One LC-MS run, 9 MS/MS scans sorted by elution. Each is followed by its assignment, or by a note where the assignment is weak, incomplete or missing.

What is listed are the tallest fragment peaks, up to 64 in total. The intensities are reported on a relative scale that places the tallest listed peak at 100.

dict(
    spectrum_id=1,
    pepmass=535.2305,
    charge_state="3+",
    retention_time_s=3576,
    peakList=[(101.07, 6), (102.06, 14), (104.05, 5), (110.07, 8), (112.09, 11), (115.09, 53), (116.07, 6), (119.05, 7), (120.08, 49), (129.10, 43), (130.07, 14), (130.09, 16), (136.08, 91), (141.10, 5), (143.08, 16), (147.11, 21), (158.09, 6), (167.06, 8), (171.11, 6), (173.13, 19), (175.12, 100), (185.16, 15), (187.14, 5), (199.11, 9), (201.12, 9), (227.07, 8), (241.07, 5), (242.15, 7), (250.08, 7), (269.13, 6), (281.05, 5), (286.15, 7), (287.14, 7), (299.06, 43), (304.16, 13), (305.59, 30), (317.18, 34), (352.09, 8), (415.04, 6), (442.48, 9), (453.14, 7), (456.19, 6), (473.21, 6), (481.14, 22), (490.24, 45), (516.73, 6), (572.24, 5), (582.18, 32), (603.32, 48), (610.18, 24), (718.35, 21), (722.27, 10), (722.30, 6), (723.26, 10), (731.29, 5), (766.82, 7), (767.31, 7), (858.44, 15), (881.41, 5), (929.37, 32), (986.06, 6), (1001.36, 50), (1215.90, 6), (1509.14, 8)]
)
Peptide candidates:
- AAGNEEIYDIWER and a calcium ion in place of two protons (+37.947 Da), position not fixed by the fragments (prob. 0.90)
Interpreted peaks: {"y1": 175.12, "y2": 304.16, "y3": 490.24, "y4": 603.32, "y5": 718.35, "y6": 881.41, "y12++": 766.82, "b2": 143.08, "b5": 481.14, "b6": 610.18, "b7": 723.26, "b9": 1001.36, "y1-NH3": 158.09, "y2-H2O": 286.15, "y2-NH3": 287.14, "y3-NH3": 473.21, "y11-H2O++": 722.30, "a2": 115.09, "a5": 453.14, "a6": 582.18, "E immonium": 102.06, "R-NH3 immonium": 112.09, "Y immonium": 136.08}

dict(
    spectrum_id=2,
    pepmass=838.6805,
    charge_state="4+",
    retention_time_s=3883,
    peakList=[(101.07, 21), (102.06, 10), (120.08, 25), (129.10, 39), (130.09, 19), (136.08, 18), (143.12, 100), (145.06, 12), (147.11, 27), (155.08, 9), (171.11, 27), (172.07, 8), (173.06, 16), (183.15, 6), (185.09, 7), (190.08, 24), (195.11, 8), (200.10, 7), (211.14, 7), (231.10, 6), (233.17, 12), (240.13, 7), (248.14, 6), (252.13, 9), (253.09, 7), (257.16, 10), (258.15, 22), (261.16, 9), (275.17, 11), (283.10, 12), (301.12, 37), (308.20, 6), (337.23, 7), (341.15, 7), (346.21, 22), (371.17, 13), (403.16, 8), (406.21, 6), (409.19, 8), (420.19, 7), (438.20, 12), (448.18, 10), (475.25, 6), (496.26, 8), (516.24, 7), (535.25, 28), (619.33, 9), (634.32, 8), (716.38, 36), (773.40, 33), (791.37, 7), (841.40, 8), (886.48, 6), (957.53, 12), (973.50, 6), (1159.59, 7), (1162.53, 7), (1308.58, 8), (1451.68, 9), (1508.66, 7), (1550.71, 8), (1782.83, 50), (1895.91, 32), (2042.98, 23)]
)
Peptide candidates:
- GLVTEPLKEYC(+57.02)EQNPPPNEVVAIGPPIMMK selected as M+1 (prob. 0.85)
Share of listed intensity explained: 46% | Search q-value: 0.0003
Interpreted peaks: {"y1": 147.11, "y3": 409.19, "y5": 619.33, "y6": 716.38, "y7": 773.40, "y8": 886.48, "y9": 957.53, "b2": 171.11, "y1-H2O": 129.10, "y1-NH3": 130.09, "a2": 143.12, "int GPP": 252.13, "int PPI": 308.20, "int PNE": 341.15, "int NPPP": 406.21, "int PPNE": 438.20, "int PPPNE": 535.25, "int PPPNEV": 634.32, "int PLKEYC(+57.02)": 791.37, "Q immonium": 101.07, "E immonium": 102.06, "Y immonium": 136.08}

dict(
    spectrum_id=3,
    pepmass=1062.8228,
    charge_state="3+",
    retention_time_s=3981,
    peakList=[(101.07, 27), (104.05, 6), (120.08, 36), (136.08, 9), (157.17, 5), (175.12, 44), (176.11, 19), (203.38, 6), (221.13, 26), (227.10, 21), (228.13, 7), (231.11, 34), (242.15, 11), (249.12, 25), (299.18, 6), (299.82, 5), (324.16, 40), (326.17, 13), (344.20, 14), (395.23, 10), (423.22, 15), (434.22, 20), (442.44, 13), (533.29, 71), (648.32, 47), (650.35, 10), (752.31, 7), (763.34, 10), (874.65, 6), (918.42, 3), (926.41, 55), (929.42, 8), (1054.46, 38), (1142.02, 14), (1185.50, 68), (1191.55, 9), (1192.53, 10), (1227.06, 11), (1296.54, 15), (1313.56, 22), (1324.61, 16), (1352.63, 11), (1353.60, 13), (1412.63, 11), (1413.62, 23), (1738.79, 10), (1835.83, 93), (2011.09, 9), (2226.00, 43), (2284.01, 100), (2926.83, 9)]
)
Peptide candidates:
- FTLQEDAVGPGSQPPEVVQMQYDDVMQR plus a sodium ion in place of a proton (+21.982 Da), site not determined (prob. 0.90)
Interpreted peaks: {"y1": 175.12, "y3": 434.22, "y4": 533.29, "y5": 648.32, "y6": 763.34, "y7": 926.41, "y8": 1054.46, "y9": 1185.50, "y10": 1313.56, "y11": 1412.63, "y19": 2226.00, "y20++": 1142.02, "y21++": 1191.55, "y22++": 1227.06, "b2": 249.12, "y10-NH3": 1296.54, "b2-H2O": 231.11, "b3-H2O": 344.20, "a2": 221.13, "int VQ": 228.13, "int LQ": 242.15, "Q immonium": 101.07, "M immonium": 104.05, "F immonium": 120.08, "Y immonium": 136.08}

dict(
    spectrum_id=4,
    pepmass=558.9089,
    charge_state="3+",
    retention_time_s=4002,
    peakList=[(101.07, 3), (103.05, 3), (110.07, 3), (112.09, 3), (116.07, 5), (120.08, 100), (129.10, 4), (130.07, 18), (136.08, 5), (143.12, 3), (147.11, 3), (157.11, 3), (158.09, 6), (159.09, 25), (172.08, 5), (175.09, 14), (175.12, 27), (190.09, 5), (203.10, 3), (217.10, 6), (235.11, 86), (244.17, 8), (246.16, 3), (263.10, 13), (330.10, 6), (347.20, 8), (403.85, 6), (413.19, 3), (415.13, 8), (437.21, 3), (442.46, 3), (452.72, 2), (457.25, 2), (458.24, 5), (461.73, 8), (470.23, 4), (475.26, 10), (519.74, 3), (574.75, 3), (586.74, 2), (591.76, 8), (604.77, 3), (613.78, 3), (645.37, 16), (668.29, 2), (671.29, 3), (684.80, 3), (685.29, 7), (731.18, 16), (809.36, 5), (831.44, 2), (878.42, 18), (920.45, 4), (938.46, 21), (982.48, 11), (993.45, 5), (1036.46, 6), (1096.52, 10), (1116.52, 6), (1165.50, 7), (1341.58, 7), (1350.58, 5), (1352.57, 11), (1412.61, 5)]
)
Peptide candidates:
- DFADEDIWGIQTAR, carrying a calcium ion in place of two protons (+37.947 Da) at an undetermined site (prob. 0.90)
Interpreted peaks: {"y1": 175.12, "y2": 246.16, "y3": 347.20, "y4": 475.26, "y6": 645.37, "y7": 831.44, "y10++": 613.78, "y11": 1341.58, "y11++": 671.29, "y12": 1412.61, "b2": 263.10, "b6": 731.18, "y1-H2O": 157.11, "y1-NH3": 158.09, "y4-H2O": 457.25, "y4-NH3": 458.24, "y10-H2O++": 604.77, "a2": 235.11, "Q immonium": 101.07, "R-NH3 immonium": 112.09, "F immonium": 120.08, "W immonium": 159.09}

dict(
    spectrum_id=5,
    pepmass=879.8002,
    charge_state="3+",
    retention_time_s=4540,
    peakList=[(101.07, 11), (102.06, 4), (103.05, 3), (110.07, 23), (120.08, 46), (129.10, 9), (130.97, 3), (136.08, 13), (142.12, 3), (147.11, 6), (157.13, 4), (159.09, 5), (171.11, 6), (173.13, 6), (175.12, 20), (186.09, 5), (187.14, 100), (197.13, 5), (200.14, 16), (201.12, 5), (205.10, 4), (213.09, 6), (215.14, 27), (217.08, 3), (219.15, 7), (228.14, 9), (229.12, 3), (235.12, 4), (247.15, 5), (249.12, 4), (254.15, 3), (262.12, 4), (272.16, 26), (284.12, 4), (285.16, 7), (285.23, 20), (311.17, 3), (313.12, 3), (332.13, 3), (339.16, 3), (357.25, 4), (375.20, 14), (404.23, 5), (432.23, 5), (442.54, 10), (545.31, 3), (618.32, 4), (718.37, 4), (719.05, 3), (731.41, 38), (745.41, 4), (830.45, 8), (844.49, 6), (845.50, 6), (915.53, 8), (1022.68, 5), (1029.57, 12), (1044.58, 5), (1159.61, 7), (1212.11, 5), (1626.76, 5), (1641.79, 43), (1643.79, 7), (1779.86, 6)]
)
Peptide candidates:
- TLGINFLVHPDEEAANAIINTVER selected as M+1 (prob. 0.85)
Share of listed intensity explained: 69% | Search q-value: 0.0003
Interpreted peaks: {"y1": 175.12, "y5": 618.32, "y6": 731.41, "y7": 844.49, "y8": 915.53, "y9": 1029.57, "y15": 1641.79, "b2": 215.14, "b3": 272.16, "b2-H2O": 197.13, "b3-H2O": 254.15, "a2": 187.14, "int LG": 171.11, "int TV-CO": 173.13, "int AN": 186.09, "int IN-CO": 200.14, "int TV": 201.12, "int PD": 213.09, "int IN": 228.14, "int VE": 229.12, "int HP": 235.12, "int NF": 262.12, "int GIN": 285.16, "int INF": 375.20, "E immonium": 102.06, "H immonium": 110.07, "F immonium": 120.08}

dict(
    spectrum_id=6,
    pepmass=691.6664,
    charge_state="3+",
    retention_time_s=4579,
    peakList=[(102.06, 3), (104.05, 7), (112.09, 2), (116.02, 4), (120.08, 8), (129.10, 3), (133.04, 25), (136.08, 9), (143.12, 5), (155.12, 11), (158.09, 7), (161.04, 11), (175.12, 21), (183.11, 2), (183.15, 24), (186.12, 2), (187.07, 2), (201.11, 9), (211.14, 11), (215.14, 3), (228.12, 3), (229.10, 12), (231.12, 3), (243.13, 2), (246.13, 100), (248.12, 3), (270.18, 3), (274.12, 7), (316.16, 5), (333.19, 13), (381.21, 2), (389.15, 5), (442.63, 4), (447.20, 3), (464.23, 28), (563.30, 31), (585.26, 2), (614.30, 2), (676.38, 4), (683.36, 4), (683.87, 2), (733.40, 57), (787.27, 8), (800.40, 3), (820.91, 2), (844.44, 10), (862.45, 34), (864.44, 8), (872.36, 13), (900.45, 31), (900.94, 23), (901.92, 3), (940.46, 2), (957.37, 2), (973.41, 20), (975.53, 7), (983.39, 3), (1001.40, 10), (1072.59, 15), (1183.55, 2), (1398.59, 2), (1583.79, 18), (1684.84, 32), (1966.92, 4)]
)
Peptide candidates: no confident match

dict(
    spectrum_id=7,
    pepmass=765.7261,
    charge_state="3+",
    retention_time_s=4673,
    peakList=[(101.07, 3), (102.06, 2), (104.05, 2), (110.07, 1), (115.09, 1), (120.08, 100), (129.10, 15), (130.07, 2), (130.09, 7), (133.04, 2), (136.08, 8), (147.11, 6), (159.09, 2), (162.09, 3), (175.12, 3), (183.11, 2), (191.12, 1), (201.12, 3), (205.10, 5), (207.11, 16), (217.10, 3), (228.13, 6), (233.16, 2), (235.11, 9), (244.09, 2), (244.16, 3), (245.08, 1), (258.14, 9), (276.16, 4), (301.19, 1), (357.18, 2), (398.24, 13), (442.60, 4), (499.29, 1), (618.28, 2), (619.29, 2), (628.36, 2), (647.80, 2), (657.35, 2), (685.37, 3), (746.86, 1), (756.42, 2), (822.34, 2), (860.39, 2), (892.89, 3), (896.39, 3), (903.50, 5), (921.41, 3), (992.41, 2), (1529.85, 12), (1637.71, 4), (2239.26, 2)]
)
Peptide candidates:
- INEFESMLNQAIFVSATPGPK selected as M+2 (prob. 0.50)
- INEFETMLNQAVFVSATPGPK selected as M+2 (prob. 0.45)
Different peptides fit this precursor.
Interpreted peaks, taking the likeliest candidate: {"y1": 147.11, "y2": 244.16, "y3": 301.19, "y4": 398.24, "y5": 499.29, "y7": 657.35, "y8": 756.42, "y9": 903.50, "b2": 228.13, "b3": 357.18, "y1-H2O": 129.10, "y1-NH3": 130.09, "int NE": 244.09, "int VSA": 258.14, "Q immonium": 101.07, "E immonium": 102.06, "M immonium": 104.05, "F immonium": 120.08}

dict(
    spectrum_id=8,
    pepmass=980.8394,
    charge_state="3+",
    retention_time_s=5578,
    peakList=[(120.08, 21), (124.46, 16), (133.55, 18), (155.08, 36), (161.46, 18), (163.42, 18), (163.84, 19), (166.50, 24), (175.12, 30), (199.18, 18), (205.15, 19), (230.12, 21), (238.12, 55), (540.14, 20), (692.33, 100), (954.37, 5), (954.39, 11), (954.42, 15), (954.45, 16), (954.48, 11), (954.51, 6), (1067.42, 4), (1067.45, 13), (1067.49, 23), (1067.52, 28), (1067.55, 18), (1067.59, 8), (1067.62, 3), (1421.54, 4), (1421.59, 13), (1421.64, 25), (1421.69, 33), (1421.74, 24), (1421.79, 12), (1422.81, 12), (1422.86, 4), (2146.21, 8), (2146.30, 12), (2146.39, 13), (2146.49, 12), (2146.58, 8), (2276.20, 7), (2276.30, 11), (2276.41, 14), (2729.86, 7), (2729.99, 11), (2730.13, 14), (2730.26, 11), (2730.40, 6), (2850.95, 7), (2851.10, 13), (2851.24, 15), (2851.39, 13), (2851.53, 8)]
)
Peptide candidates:
- TGAVLC(+57.02)LIDLDTVM(+15.99)PGTVLFDTGDMIR selected as M+1 (prob. 0.60)
Interpreted peaks: {"y1": 175.12, "y6": 692.33, "y8": 954.42, "y9": 1067.52, "y13": 1421.69, "b3": 230.12, "F immonium": 120.08}

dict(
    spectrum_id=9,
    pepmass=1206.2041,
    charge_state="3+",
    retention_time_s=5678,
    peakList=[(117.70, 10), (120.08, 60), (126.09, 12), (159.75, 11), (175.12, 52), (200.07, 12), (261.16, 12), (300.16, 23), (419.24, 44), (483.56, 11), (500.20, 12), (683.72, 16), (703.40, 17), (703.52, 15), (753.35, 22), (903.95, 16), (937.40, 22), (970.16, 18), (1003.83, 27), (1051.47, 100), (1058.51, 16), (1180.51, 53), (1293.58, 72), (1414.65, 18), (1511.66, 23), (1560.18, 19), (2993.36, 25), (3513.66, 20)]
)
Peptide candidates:
- YREEMLDAASM(+15.99)FSDELAEAFLEGTETEDMIR selected as M+1 (prob. 0.60)
Interpreted peaks: {"y1": 175.12, "y3": 419.24, "y9": 1051.47, "y10": 1180.51, "y11": 1293.58, "b7": 937.40, "int FL": 261.16, "F immonium": 120.08}

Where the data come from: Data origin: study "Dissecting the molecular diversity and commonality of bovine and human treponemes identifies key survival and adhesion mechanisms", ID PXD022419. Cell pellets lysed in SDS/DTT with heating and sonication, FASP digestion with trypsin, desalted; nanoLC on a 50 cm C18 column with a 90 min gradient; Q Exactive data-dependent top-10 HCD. Experimental condition: material: cell pellet. The digesting enzyme was trypsin. Instrument: Q Exactive.